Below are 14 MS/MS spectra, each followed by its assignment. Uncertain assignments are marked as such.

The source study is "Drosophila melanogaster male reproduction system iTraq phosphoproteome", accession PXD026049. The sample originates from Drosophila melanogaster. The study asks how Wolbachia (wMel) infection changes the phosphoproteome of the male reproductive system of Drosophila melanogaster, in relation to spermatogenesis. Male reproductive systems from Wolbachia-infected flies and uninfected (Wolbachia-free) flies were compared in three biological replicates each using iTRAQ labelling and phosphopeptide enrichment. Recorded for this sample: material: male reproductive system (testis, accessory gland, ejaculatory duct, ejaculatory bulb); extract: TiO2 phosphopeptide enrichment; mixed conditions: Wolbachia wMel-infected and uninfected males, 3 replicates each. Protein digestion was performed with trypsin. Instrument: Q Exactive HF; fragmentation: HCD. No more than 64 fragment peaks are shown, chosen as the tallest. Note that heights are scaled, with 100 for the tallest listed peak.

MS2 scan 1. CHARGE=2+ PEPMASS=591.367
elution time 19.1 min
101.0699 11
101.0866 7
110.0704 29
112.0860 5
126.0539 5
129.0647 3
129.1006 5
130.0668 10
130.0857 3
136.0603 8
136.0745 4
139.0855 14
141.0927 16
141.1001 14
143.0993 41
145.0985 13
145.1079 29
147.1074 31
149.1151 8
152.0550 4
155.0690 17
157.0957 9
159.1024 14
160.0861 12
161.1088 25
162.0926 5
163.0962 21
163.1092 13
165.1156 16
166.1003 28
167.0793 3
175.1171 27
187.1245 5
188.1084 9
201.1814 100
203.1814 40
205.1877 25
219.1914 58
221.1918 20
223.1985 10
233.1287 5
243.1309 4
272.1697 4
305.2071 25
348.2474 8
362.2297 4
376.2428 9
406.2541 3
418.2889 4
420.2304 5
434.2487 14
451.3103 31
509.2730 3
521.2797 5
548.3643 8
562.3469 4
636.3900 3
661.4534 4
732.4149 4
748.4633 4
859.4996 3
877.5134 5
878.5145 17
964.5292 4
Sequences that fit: unidentified

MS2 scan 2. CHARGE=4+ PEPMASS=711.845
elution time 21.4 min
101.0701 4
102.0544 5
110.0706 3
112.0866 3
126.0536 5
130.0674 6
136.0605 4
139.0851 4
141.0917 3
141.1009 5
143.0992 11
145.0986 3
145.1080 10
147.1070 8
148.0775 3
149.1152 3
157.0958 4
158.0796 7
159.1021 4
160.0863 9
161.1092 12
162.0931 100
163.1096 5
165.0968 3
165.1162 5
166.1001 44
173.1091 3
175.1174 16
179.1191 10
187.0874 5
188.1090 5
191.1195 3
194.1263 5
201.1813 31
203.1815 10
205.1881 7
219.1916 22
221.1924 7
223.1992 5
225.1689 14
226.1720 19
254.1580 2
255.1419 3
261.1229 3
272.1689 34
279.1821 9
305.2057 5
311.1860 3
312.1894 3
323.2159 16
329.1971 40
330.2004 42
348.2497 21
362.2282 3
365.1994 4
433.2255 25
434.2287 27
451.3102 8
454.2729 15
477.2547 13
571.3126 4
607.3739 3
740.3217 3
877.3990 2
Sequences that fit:
1. [iTRAQ8plex]-GDVGEDDK[iTRAQ8plex]EPDRQQDIS[Phospho]PR (confidence 35%)
2. something unlisted (confidence 65%)
Peak labels: 101.0701 immonium Q | 102.0544 immonium E | 112.0866 immonium R-17 | 175.1174 y1 | 255.1419 y2-17 | 272.1689 y2 | 362.2282 b1 | 454.2729 y4-98 | 477.2547 b2

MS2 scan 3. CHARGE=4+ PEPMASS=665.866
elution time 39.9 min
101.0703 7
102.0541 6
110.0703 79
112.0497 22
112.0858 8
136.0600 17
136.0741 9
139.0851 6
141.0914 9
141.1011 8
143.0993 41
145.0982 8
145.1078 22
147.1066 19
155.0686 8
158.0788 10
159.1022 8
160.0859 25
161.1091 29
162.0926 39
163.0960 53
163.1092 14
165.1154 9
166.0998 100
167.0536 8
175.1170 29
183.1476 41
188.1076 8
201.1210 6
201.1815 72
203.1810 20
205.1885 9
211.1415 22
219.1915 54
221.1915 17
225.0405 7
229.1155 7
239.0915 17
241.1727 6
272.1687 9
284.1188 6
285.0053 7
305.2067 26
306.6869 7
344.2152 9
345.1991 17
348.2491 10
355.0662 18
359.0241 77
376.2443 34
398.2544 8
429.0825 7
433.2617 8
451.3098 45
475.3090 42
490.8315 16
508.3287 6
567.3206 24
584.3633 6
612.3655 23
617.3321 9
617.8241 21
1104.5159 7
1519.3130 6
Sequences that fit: no confident match

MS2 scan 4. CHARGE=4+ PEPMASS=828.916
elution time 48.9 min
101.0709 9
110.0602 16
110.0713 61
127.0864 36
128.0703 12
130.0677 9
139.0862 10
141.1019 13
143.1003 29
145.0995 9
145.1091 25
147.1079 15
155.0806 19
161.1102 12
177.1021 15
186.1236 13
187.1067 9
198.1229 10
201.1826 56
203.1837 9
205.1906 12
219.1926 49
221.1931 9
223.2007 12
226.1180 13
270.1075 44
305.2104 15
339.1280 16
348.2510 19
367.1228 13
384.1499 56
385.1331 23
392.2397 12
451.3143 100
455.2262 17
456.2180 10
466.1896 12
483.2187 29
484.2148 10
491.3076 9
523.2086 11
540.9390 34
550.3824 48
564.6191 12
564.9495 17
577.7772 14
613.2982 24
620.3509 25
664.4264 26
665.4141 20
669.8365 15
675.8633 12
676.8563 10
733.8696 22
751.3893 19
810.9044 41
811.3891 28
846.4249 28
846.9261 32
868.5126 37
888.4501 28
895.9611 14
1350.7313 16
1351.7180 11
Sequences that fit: unknown

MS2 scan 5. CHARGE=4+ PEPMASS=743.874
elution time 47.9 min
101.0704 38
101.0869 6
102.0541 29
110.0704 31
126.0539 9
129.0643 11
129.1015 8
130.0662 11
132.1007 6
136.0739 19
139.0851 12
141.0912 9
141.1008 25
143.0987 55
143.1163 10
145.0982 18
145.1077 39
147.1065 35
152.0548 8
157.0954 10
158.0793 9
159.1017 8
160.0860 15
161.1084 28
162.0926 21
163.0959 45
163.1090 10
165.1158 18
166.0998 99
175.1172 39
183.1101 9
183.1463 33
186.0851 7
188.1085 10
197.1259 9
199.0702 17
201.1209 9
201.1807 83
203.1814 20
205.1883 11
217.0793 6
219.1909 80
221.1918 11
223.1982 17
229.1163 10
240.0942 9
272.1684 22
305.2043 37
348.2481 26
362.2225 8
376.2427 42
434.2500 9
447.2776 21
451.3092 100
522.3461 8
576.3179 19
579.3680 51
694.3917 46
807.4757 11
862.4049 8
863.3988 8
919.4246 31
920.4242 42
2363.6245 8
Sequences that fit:
1. [iTRAQ8plex]-AAEGNDGPIVLGQS[Phospho]SEQQLDGAK[iTRAQ8plex] (confidence 45%)
2. [iTRAQ8plex]-AAEGNDGPIVLGQSS[Phospho]EQQLDGAK[iTRAQ8plex] (confidence 45%)
Too few site-determining ions to place the modification firmly.
Organism: Drosophila melanogaster
Peak labels under the best match: 101.0704 immonium Q | 102.0541 immonium E | 305.2043 whole tag | 348.2481 a1 | 376.2427 b1 | 447.2776 b2 | 451.3092 y1 | 522.3461 y2 | 576.3179 b3 | 579.3680 y3 | 694.3917 y4 | 807.4757 y5 | 862.4049 b6 | 919.4246 b7

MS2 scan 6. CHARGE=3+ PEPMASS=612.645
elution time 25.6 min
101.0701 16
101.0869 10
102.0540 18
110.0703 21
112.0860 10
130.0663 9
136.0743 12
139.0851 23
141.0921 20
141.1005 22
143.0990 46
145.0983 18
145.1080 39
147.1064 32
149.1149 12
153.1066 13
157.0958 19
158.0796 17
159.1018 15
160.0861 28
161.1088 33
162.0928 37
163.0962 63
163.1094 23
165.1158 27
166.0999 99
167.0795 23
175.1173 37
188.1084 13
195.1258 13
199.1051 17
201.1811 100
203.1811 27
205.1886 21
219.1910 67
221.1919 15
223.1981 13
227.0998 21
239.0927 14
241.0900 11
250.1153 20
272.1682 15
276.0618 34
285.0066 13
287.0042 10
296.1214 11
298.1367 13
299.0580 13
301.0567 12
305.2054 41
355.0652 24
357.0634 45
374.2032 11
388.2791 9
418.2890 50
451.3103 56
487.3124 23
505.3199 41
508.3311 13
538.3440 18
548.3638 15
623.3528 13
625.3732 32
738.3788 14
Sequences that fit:
1. [iTRAQ8plex]-LSPSES[Phospho]PESSK[iTRAQ8plex] (confidence 40%)
2. [iTRAQ8plex]-LSPS[Phospho]ESPESSK[iTRAQ8plex] (confidence 15%)
3. something unlisted (confidence 45%)
Too few site-determining ions to place the modification firmly.
Peak labels under the best match: 102.0540 immonium E | 305.2054 whole tag | 418.2890 b1 | 451.3103 y1 | 487.3124 b2-18 | 505.3199 b2 | 538.3440 y2 | 625.3732 y3

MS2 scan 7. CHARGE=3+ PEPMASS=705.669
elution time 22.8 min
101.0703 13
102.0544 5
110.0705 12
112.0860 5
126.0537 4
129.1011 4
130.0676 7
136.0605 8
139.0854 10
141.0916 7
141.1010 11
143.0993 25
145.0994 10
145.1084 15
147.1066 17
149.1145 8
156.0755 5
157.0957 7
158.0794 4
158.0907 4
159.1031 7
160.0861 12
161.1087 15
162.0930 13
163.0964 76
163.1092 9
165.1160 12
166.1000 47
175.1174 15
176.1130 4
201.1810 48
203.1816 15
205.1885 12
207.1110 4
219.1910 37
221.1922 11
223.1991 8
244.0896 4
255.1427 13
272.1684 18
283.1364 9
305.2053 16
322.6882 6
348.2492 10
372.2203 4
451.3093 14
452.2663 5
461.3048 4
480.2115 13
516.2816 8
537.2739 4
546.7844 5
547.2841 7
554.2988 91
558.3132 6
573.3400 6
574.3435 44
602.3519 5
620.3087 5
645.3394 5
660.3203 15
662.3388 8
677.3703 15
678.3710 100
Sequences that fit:
1. [iTRAQ8plex]-RNS[Phospho]VSFDQQDPGQPR (confidence 40%)
2. [iTRAQ8plex]-RNSVS[Phospho]FDQQDPGQPR (confidence 25%)
3. something unlisted (confidence 35%)
Too few site-determining ions to place the modification firmly.
Peak labels under the best match: 101.0703 immonium Q | 112.0860 immonium R-17 | 158.0907 y1-17 | 175.1174 y1 | 255.1427 y2-17 | 272.1684 y2 | 322.6882 b3-98(2+) | 372.2203 b4-98(2+) | 461.3048 b1 | 537.2739 y5-17 | 546.7844 b7-98(2+) | 547.2841 b7-98(2+) isotope | 554.2988 y5

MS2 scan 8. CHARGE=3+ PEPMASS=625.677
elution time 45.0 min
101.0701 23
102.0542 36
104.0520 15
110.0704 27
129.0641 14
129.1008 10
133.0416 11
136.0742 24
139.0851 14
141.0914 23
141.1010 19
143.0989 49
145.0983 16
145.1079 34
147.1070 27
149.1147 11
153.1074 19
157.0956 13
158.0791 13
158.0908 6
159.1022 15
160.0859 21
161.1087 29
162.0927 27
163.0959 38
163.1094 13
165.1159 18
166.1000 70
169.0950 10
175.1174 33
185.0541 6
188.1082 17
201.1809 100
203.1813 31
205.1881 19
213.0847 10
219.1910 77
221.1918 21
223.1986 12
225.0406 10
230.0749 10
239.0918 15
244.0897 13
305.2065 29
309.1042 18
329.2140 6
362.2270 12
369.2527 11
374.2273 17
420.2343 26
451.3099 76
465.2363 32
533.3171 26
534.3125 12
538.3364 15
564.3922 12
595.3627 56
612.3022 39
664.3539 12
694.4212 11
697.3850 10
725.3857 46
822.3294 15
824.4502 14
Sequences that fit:
1. [iTRAQ8plex]-C[Carbamidomethyl]FIVGADNVGSK[iTRAQ8plex] (confidence 75%)
2. something unlisted (confidence 25%)
Peak labels: 133.0416 immonium C(cam) | 305.2065 whole tag | 451.3099 y1 | 465.2363 b1 | 538.3364 y2 | 595.3627 y3 | 612.3022 b2 | 697.3850 a3 | 725.3857 b3 | 824.4502 b4

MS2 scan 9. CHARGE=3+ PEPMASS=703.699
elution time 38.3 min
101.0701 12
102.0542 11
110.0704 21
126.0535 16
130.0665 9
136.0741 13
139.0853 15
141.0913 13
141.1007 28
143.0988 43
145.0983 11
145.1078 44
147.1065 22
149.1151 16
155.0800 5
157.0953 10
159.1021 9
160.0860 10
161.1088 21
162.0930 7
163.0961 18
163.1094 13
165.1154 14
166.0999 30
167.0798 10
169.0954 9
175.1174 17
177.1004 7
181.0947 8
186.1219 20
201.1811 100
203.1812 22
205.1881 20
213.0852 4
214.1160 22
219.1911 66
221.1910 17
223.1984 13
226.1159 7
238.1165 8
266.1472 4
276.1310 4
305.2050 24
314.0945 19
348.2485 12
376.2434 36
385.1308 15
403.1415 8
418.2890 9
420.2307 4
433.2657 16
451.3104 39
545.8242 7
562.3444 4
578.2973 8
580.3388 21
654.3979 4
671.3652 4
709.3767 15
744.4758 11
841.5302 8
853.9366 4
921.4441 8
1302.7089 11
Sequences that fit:
1. [iTRAQ8plex]-AGFEPDTAS[Phospho]LREK[iTRAQ8plex] (confidence 40%)
2. [iTRAQ8plex]-AGFEPDT[Phospho]ASLREK[iTRAQ8plex] (confidence 40%)
3. something unlisted (confidence 20%)
Too few site-determining ions to place the modification firmly.
Peak labels under the best match: 102.0542 immonium E | 348.2485 a1 | 376.2434 b1 | 433.2657 b2 | 451.3104 y1 | 545.8242 y7-98(2+) | 562.3444 y2-18 | 580.3388 b3 | 709.3767 b4 | 921.4441 b6 | 1302.7089 y9-98

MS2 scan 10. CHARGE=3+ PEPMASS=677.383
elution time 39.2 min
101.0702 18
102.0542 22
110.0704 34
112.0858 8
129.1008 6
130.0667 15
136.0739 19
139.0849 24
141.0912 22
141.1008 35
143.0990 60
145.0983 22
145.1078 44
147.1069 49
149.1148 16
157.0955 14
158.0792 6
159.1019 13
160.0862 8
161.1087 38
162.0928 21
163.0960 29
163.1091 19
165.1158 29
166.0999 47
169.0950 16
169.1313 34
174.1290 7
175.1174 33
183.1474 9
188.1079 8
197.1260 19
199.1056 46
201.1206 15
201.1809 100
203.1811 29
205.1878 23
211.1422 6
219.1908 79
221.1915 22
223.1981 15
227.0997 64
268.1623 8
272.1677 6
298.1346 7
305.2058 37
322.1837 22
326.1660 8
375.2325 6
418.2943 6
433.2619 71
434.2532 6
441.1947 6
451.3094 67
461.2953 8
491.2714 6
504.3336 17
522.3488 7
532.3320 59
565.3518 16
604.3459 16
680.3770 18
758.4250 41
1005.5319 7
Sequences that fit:
1. [iTRAQ8plex]-QVPEPVAPEVDNK[iTRAQ8plex] (confidence 90%)
Modifications: an iTRAQ 8-plex tag on the N-terminus and an iTRAQ 8-plex tag on K13; Explained intensity: 24%; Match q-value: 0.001
Peak labels: 101.0702 immonium Q | 102.0542 immonium E | 305.2058 whole tag | 433.2619 b1 | 451.3094 y1 | 504.3336 a2 | 532.3320 b2 | 565.3518 y2 | 680.3770 y3 | 758.4250 b4 | 1005.5319 y6

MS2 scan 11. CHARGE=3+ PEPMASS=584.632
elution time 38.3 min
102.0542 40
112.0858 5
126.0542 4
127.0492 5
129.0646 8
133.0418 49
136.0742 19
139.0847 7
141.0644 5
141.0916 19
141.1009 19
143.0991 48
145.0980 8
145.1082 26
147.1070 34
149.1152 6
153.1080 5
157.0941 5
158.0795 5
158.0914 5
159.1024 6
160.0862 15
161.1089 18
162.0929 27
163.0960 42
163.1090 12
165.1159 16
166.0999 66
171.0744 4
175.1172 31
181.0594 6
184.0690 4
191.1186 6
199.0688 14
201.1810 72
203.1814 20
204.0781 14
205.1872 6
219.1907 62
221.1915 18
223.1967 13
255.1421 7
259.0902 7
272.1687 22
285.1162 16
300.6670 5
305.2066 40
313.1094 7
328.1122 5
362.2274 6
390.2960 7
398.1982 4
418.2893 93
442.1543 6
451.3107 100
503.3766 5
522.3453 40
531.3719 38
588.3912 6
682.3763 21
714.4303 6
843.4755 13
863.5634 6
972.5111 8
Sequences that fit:
1. [iTRAQ8plex]-ILGGS[Phospho]EEC[Carbamidomethyl]AK[iTRAQ8plex] (confidence 90%)
Modifications: an iTRAQ 8-plex tag on the N-terminus, phosphorylation on S5, carbamidomethylation on C8 and an iTRAQ 8-plex tag on K10; Explained intensity: 37%; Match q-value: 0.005
Peak labels: 102.0542 immonium E | 133.0418 immonium C(cam) | 305.2066 whole tag | 390.2960 a1 | 418.2893 b1 | 451.3107 y1 | 503.3766 a2 | 522.3453 y2 | 531.3719 b2 | 588.3912 b3 | 682.3763 y3 | 714.4303 b5-98 | 843.4755 b6-98 | 972.5111 b7-98

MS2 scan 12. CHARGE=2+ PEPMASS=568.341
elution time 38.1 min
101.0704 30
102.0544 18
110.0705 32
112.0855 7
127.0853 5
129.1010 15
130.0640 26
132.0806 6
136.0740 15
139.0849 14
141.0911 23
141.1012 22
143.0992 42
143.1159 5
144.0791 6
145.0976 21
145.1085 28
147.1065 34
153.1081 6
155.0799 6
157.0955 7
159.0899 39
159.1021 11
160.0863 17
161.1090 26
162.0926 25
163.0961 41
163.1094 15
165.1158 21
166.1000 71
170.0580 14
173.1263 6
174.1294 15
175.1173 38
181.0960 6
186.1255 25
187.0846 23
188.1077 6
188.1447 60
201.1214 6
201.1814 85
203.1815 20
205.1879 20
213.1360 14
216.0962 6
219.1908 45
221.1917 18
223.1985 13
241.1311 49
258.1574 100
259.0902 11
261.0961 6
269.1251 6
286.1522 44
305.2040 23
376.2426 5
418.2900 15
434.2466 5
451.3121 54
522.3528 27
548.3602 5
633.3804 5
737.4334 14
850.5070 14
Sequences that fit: no peptide assigned

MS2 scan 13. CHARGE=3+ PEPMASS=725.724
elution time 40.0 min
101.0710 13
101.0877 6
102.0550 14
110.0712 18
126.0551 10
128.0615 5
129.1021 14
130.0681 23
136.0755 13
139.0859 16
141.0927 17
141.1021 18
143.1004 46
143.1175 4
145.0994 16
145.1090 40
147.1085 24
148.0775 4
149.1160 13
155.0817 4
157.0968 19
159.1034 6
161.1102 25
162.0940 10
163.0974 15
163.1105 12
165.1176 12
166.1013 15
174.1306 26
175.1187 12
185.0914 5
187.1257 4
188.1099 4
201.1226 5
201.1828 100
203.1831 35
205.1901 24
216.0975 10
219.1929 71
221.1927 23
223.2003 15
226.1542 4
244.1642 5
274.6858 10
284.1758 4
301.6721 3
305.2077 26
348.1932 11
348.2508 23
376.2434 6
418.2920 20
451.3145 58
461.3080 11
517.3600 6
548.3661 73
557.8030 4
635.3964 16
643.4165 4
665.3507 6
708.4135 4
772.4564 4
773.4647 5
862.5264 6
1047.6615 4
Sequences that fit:
1. [iTRAQ8plex]-RLSEVGGET[Phospho]GGLSPK[iTRAQ8plex] (confidence 50%)
2. [iTRAQ8plex]-RLS[Phospho]EVGGETGGLSPK[iTRAQ8plex] (confidence 40%)
Too few site-determining ions to place the modification firmly.
Organism: Drosophila melanogaster
Peak labels under the best match: 102.0550 immonium E | 274.6858 y2(2+) | 305.2077 whole tag | 451.3145 y1 | 461.3080 b1 | 548.3661 y2 | 557.8030 b8-18(2+) | 635.3964 y3 | 643.4165 b3-18 | 665.3507 b11-98(2+) | 772.4564 b4-18 | 862.5264 y6

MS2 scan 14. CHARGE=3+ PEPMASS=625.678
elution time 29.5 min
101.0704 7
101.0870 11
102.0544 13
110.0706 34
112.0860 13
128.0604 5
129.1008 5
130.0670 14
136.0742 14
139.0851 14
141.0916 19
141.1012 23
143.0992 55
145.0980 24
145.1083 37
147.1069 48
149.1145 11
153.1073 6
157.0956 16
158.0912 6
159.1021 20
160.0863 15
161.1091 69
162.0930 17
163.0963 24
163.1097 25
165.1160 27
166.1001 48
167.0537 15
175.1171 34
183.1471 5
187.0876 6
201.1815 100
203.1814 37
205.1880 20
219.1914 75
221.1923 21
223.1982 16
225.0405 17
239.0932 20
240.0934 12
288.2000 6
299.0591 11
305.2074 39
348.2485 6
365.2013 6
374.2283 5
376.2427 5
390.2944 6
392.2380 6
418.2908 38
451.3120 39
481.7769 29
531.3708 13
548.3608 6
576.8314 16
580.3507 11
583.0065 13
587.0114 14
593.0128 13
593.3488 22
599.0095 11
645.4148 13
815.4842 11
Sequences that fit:
1. [iTRAQ8plex]-LINST[Phospho]PEREK[iTRAQ8plex] (confidence 40%)
2. [iTRAQ8plex]-LINS[Phospho]TPEREK[iTRAQ8plex] (confidence 35%)
3. something unlisted (confidence 25%)
Too few site-determining ions to place the modification firmly.
Peak labels under the best match: 102.0544 immonium E | 112.0860 immonium R-17 | 305.2074 whole tag | 390.2944 a1 | 418.2908 b1 | 451.3120 y1 | 481.7769 y5(2+) | 531.3708 b2 | 580.3507 y2 | 593.0128 precursor-98(3+) | 593.3488 precursor-98(3+) isotope | 645.4148 b3 | 815.4842 b5-98